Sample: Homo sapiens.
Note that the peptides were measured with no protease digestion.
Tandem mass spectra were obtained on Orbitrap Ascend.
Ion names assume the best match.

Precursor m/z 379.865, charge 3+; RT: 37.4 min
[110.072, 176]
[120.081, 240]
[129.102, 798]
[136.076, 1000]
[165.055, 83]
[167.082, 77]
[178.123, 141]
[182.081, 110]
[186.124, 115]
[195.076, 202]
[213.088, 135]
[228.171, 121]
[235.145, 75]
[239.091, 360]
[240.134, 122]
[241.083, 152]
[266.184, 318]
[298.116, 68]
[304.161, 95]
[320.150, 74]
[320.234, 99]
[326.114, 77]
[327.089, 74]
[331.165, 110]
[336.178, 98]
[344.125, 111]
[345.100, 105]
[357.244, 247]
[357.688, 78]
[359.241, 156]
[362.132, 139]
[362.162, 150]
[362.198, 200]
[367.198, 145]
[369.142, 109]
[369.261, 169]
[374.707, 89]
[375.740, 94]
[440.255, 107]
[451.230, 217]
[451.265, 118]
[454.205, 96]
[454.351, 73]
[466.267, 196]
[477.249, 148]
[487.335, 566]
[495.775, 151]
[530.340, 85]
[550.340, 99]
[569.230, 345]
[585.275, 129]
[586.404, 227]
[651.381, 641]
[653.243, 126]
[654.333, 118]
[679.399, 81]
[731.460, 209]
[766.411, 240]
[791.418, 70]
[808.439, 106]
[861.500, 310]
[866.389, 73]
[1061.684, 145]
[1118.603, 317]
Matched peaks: y1 182.081 | y3 367.198 | y4 466.267 | y6 651.381 | y7 766.411 | y8++ 440.255 | y7-H2O++ 374.707 | b2-H2O 241.083 | imm Y 136.076
Rank 1: EELDGKVKGY - high, 99%
Bonds covered: 6 of 9; From protein: EMILIN-2 (EMILIN2, Q9BXX0); Residues: 281-290; Taxon: Homo sapiens; Measured neutral mass: 1136.573 Da; Order taken from the database: G5-K6, K8-G9